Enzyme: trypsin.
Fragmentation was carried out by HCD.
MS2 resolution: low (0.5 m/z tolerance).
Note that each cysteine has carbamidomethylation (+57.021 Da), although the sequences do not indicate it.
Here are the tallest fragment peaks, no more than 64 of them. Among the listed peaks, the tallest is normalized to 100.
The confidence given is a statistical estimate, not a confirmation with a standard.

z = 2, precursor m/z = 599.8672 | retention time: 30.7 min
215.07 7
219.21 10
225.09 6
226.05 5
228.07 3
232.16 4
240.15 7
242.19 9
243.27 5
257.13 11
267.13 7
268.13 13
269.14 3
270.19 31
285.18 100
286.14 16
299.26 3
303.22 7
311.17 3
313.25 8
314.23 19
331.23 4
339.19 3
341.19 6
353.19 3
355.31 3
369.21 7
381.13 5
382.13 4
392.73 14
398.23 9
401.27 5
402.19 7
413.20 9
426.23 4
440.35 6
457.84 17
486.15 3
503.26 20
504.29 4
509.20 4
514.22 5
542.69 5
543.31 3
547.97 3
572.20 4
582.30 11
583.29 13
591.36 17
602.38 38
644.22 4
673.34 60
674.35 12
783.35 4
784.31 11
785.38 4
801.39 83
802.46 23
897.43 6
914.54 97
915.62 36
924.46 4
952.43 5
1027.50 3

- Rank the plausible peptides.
  NGIIQAVTVKR
Chance of being right: 99%

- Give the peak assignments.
  257.13,a3
267.13,b3-H2O
268.13,b3-NH3
285.18,b3 or y2-H2O
303.22,y2
381.13,b4-NH3
398.23,b4
401.27,y7²⁺
402.19,y3
457.84,y8²⁺
503.26,y4
504.29,y4 iso1
509.20,b5-NH3
602.38,y5
673.34,y6
674.35,y6 iso1
783.35,y7-H2O
801.39,y7
802.46,y7 iso1
897.43,y8-NH3
914.54,y8
915.62,y8 iso1

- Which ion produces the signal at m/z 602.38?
  That peak, m/z 602.38, is y5: the last 5 residues (VTVKR), charge 1+.

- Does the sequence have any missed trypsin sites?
  The missed-cleavage count is 1, with no cut after K10.

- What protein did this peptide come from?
  Uncharacterized protein YceH (yceH, O34833), residues 260 to 270.

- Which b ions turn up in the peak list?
  b4.